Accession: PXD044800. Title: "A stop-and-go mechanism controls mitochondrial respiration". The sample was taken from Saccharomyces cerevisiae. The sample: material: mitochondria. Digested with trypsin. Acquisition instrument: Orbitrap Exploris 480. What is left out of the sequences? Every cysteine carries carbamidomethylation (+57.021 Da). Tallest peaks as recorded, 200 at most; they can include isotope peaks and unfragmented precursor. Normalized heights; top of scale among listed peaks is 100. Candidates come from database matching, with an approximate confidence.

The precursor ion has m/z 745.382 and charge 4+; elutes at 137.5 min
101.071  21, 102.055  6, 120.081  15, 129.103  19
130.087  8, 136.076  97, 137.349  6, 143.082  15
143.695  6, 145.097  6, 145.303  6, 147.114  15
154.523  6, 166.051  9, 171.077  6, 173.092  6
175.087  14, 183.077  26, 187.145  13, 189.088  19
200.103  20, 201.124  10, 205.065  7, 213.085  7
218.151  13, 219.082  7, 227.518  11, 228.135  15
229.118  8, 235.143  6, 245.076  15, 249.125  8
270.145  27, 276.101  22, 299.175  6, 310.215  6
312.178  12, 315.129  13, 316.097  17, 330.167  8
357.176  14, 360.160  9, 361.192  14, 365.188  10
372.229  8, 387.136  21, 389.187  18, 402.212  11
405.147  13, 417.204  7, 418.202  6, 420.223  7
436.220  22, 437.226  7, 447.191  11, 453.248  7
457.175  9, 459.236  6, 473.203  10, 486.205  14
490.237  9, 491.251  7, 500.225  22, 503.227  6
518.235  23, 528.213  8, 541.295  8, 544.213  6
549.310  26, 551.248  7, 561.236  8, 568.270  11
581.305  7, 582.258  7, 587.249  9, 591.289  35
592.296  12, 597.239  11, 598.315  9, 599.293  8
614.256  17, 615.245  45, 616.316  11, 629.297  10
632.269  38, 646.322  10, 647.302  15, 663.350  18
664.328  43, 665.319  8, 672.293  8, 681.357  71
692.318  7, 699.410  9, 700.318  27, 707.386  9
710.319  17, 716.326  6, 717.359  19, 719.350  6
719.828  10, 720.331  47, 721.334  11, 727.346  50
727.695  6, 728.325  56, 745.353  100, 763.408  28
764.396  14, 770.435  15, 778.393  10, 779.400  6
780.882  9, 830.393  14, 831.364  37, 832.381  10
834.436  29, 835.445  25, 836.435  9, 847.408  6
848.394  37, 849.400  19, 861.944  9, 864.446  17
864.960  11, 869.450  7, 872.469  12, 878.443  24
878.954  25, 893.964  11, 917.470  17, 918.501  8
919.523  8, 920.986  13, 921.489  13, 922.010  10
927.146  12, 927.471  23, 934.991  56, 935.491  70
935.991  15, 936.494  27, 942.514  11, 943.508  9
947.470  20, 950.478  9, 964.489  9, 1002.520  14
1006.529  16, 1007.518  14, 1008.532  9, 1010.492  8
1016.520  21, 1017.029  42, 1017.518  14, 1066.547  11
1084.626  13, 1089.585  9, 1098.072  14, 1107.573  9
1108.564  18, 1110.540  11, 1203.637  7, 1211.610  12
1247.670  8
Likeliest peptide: AQDELDIDKDFRIPVLYVQEGNW[+15.9949]AK
Est. probability: 40%
Close rivals: none
Observed mass: 2977.499 Da
Ions assigned: 147.114 = y1, 218.151 = y2, 420.223 = y3, 591.289 = y5, 720.331 = y6, 848.394 = y7, 947.470 = y8, 1110.540 = y9, 918.501 = y15 2+, 1211.610 = y20 2+, 927.146 = y23 3+, 200.103 = b2, 315.129 = b3, 672.293 = b6, 878.443 = b15 2+, 934.991 = b16 2+, 1016.520 = b17 2+, 129.103 = y1-H2O, 130.087 = y1-NH3, 201.124 = y2-NH3, 402.212 = y3-H2O, 830.393 = y7-H2O, 831.364 = y7-NH3, 836.435 = y14-NH3 2+, 183.077 = b2-NH3, 1010.492 = b9-H2O, 869.450 = b15-H2O 2+, 1007.518 = b17-H2O 2+, 310.215 = int. IPV, 357.176 = int. VQE, 101.071 = Imm-Q, 102.055 = Imm-E, 120.081 = Imm-F, 136.076 = Imm-Y, 592.296 = y5 iso1, 721.334 = y6 iso1, 849.400 = y7 iso1, 935.491 = b16 2+ iso1, 935.991 = b16 2+ iso2, 936.494 = b16 2+ iso3, 1017.029 = b17 2+ iso1